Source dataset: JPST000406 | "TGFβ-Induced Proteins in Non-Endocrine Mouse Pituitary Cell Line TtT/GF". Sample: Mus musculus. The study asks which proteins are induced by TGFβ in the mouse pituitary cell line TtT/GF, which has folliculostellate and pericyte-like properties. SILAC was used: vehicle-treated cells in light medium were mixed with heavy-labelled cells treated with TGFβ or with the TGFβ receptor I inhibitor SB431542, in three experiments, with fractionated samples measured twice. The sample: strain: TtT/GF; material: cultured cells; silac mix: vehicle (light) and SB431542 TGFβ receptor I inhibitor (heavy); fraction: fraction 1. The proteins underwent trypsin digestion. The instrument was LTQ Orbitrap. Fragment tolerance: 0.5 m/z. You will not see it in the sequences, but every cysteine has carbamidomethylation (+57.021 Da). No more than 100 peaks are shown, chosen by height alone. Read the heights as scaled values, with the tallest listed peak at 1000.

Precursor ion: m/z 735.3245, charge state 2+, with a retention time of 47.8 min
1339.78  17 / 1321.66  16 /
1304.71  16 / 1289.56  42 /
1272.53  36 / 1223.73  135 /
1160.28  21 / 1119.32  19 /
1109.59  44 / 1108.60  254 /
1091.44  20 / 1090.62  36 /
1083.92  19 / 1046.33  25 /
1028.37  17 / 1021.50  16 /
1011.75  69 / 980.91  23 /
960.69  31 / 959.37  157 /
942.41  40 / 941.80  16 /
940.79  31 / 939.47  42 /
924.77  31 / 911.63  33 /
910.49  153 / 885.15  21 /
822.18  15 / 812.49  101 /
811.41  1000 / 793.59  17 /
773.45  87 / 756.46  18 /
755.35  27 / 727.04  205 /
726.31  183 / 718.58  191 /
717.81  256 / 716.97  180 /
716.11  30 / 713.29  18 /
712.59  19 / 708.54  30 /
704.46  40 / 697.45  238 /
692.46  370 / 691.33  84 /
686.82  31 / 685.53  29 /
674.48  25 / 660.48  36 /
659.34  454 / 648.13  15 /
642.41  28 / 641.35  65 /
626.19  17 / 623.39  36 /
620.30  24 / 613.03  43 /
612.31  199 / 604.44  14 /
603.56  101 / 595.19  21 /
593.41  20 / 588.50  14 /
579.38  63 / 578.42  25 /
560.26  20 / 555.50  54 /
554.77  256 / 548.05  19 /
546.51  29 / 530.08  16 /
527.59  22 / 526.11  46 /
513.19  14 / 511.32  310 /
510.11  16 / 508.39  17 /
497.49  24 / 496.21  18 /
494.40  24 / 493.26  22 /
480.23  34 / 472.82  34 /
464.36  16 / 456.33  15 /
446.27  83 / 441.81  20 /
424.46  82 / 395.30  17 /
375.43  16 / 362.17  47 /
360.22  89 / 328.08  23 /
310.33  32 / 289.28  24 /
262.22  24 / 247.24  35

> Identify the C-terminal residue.
Arginine, i.e. R.

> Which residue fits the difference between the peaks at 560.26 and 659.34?
Gap: 99.08 | Match: valine (V) | Residue mass: 99.07

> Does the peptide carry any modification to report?
Yes, this peptide has a heavy SILAC label on R12.

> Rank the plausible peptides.
MDDPTVNWSNER(+6) (confident)

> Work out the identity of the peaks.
[(811.41, "y6"), (659.34, "b6"), (511.32, "y4"), (554.77, "y9++"), (1108.60, "y9"), (697.45, "y5"), (612.31, "y10++"), (726.31, "prec-H2O++"), (959.37, "b8"), (910.49, "y7"), (1223.73, "y10"), (603.56, "y10-H2O++"), (812.49, "y6 M+1"), (773.45, "b7"), (424.46, "y3"), (1011.75, "y8"), (641.35, "b6-H2O"), (362.17, "b3"), (1109.59, "y9 M+1"), (1289.56, "b11"), (942.41, "b8-NH3"), (660.48, "b6 M+1"), (1090.62, "y9-H2O"), (1272.53, "b11-NH3"), (247.24, "b2"), (911.63, "y7 M+1"), (310.33, "y2"), (642.41, "b6-H2O M+1"), (755.35, "b7-H2O"), (493.26, "y4-H2O"), (560.26, "b5"), (1091.44, "y9-H2O M+1")]

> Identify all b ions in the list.
b2, b3, b5, b6, b7, b8 and b11.

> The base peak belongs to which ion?
What appears at m/z 811.41 is y6, namely the last 6 residues (NWSNER), charge 1+.